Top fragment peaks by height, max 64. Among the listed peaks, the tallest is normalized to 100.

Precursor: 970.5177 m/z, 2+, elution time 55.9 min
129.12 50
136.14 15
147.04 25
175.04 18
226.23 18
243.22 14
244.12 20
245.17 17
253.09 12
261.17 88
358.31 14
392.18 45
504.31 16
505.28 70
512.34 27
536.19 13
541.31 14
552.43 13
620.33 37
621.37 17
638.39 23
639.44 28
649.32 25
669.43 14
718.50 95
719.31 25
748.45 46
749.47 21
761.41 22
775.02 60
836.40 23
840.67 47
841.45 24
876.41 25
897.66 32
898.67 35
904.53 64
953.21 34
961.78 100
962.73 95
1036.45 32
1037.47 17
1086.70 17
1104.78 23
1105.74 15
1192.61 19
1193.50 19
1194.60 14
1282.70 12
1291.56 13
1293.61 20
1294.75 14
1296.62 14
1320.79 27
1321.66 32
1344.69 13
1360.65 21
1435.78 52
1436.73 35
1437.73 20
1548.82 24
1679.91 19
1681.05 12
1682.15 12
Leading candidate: LRLEHVGVSLTDDLMNK
Reliability: 99%
Elemental formula: C83H142N24O27S | Calculated monoisotopic mass: 1939.0197 Da | Precursor mass error: +0.6 ppm | Intensity explained: 64% | Backbone bonds with an ion: 10 of 16 | Species: Homo sapiens | Measured neutral mass: 1939.021 Da | Order not shown by the fragments: L1-E4, G7-V8, S9-L10, T11-D12
Assigned peaks: [(129.12, "y1-H2O"), (147.04, "y1"), (243.22, "y2-H2O"), (244.12, "y2-NH3"), (253.09, "b2-NH3"), (261.17, "y2"), (392.18, "y3"), (505.28, "y4"), (512.34, "b4"), (620.33, "y5"), (649.32, "b5"), (718.50, "b13^2"), (748.45, "b6"), (749.47, "b6+i"), (775.02, "b14^2"), (836.40, "y7"), (840.67, "b15^2"), (897.66, "b16^2"), (904.53, "b8"), (961.78, "precursor-H2O^2"), (1036.45, "y9"), (1037.47, "y9+i"), (1086.70, "b10-H2O"), (1104.78, "b10"), (1105.74, "b10+i"), (1192.61, "y11"), (1291.56, "y12"), (1320.79, "b12"), (1435.78, "b13"), (1436.73, "b13+i"), (1548.82, "b14"), (1679.91, "b15"), (1681.05, "b15+i")]

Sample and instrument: Sample origin: Homo sapiens. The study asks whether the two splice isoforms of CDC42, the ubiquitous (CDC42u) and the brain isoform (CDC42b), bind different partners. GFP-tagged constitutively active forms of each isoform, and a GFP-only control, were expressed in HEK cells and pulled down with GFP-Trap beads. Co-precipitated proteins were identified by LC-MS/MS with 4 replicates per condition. Experimental condition: strain: HEK; material: cell lysate; extract: GFP-Trap immunoprecipitation, on-bead trypsin/LysC digest; time: 2 days after transfection. Peptides were generated by digestion with trypsin. Tandem mass spectra were obtained on Orbitrap Fusion by means of HCD fragmentation. MS2 resolution: low (0.5 m/z tolerance).